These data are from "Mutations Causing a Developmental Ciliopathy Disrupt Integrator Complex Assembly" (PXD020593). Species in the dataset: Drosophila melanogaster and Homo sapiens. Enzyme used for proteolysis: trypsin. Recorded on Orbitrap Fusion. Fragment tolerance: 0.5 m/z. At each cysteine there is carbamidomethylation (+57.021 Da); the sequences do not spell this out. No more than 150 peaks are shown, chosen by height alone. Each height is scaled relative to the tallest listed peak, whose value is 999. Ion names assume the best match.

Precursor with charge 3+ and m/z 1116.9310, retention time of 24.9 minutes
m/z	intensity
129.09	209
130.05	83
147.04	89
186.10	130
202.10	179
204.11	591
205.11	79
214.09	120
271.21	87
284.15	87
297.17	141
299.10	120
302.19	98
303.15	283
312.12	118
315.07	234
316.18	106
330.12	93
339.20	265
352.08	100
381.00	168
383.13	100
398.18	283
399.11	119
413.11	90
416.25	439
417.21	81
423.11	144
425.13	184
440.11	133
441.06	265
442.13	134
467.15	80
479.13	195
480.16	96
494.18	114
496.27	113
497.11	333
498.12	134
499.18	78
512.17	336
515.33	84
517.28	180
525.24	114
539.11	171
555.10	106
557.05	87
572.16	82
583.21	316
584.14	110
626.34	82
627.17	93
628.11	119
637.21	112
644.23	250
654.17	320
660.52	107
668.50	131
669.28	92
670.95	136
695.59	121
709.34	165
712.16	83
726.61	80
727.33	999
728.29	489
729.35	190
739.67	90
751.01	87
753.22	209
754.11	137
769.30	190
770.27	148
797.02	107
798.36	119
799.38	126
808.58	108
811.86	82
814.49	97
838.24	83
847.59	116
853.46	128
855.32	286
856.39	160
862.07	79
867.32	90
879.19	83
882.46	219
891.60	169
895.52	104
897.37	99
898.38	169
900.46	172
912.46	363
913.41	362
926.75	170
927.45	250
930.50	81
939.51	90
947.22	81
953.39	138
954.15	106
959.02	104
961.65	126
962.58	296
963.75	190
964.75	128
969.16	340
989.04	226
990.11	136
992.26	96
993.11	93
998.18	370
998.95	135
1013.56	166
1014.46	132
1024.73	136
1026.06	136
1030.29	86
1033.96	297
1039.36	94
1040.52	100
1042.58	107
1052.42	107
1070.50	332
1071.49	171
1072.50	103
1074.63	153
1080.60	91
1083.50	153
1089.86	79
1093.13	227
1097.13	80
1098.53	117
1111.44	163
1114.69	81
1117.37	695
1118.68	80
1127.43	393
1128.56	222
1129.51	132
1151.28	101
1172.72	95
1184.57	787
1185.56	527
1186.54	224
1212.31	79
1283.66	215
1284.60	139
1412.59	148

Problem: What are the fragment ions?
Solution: y1 +K 147.04, y2 +G 204.11, y3 +V 303.15, y4 +L 416.25, y5 +T 517.28, y7 +PL 727.33, y8 +A 798.36, y9 +G 855.32, y10 +G 912.46, y11 +T 1013.56, y12 +G 1070.50, y13 +G 1127.43, y14 +G 1184.57, y15 +V 1283.66, y24^2 969.16, y26^2 +IQ 1089.86, b2 +NS 202.10, b3 +L 315.07, b5 +TV 515.33, b6 +E 644.23, b13 1412.59, b18^2 891.60, b20^2 +AA 962.58, b21^2 +A 998.18, b5-H2O 497.11, y4-H2O or b4-H2O 398.18, y4+i 417.21, b5-H2O+i 498.12, y7+i 728.29, y9+i 856.39, y11+i 1014.46, y12+i 1071.49, y13+i 1128.56, y14+i 1185.56

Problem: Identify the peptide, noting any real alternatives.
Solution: NSLTVETSNKPIQPGGSAAAAAVGGGTGGAPLTLVGK
P(correct): 0.98

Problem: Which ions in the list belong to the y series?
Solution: y1, y2, y3, y4, y5, y7, y8, y9, y10, y11, y12, y13, y14, y15, y24 and y26.

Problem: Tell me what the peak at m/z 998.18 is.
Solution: m/z 998.18 corresponds to b21^2, i.e. the first 21 residues (NSLTVETSNKPIQPGGSAAAA), charge 2+.

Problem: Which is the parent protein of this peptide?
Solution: Tumor-supressor protein (l(3)mbt, O76931, Drosophila melanogaster), residues 165 to 201.